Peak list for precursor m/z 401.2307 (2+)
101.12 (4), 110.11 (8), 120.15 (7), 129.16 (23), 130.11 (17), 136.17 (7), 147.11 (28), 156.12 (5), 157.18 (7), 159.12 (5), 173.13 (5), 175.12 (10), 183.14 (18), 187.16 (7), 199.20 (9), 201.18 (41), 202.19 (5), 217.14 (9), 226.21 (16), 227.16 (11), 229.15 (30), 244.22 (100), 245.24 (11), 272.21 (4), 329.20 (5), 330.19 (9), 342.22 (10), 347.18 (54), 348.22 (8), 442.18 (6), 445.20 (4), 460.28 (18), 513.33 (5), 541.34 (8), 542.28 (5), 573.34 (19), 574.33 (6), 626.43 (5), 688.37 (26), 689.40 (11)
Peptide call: LDIICPK
Confidence: confident
Modified residues: none
Formula: C36H64N8O10S
Calculated mass: 800.4466 Da
Precursor error: +0.3 ppm
Explained intensity: 68%
Bond coverage: 6 of 6
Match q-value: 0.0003
Protein's organism: Mus musculus
Observed mass: 800.447 Da
Labelled peaks: 147.11 [y1]; 244.22 [y2]; 347.18 [y3]; 460.28 [y4]; 573.34 [y5]; 688.37 [y6]; 229.15 [b2]; 342.22 [b3]; 129.16 [y1-H2O]; 226.21 [y2-H2O]; 329.20 [y3-H2O]; 330.19 [y3-NH3]; 201.18 [a2]; 574.33 [y5 13C]; 689.40 [y6 13C]

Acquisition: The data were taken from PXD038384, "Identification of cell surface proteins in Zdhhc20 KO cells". Material from Mus musculus was analysed. Experimental condition: material: pancreatic cancer cells; genotype: wild type (parental); extract: cell surface biotinylation enrichment. Protease used: trypsin. Instrument and fragmentation method: Orbitrap Fusion Lumos, HCD. Fragment m/z values are accurate only to about 0.5.